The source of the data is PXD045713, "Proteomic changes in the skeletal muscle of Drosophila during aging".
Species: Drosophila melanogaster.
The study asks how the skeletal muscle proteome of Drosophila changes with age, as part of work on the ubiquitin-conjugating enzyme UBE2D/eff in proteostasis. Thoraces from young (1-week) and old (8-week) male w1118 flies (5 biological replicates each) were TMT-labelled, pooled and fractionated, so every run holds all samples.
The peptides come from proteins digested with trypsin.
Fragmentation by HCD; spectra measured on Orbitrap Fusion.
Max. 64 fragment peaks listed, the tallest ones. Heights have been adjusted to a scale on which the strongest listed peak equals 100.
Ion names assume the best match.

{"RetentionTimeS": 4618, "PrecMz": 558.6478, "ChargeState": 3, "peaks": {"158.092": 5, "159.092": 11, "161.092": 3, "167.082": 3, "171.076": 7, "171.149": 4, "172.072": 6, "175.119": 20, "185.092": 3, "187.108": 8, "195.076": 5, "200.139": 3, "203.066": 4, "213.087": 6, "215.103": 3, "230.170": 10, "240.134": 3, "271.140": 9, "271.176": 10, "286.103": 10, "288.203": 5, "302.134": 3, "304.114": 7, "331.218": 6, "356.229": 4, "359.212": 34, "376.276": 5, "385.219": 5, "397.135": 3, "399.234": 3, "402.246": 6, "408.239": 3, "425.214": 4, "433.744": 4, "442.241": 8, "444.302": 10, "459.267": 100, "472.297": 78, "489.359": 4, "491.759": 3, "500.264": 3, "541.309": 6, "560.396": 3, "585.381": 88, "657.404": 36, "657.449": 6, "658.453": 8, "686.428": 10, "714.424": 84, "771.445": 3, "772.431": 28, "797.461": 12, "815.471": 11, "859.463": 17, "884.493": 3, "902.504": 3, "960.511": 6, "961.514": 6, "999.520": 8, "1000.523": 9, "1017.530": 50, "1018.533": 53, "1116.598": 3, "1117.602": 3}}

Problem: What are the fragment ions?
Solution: 175.119 = y1 | 288.203 = y2 | 402.246 = y3 | 459.267 = y4 | 657.404 = y6 | 772.431 = y7 | 859.463 = y8 | 960.511 = y9 | 359.212 = b1 | 472.297 = b2 | 585.381 = b3 | 714.424 = b4 | 815.471 = b5 | 902.504 = b6 | 1017.530 = b7 | 1116.598 = b8 | 158.092 = y1-NH3 | 271.176 = y2-NH3 | 385.219 = y3-NH3 | 442.241 = y4-NH3 | 541.309 = y5-NH3 | 797.461 = b5-H2O | 884.493 = b6-H2O | 999.520 = b7-H2O | 331.218 = a1 | 444.302 = a2 | 686.428 = a4 | 172.072 = int GN | 187.108 = int DV-CO | 203.066 = int SD | 215.103 = int DV | 271.140 = int VGN | 286.103 = int TSD-H2O | 302.134 = int SDV | 304.114 = int TSD | 230.170 = intact tag | 961.514 = y9 iso1 | 1000.523 = b7-H2O iso1 | 1018.533 = b7 iso1 | 1117.602 = b8 iso1

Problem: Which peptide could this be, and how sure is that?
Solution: (tmt)-ELLETSDVVGNIR
Est. probability: 99%
Other contenders: n/a

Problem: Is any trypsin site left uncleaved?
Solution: No, none.

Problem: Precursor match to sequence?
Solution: Theoretical m/z 558.6472; mass error +1.0 ppm.

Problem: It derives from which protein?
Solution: Microtubule-associated protein futsch (futsch, Q9W596), residues 320 to 332.

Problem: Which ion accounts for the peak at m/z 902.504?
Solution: What appears at m/z 902.504 is b6, namely the first 6 residues (ELLETS), charge 1+.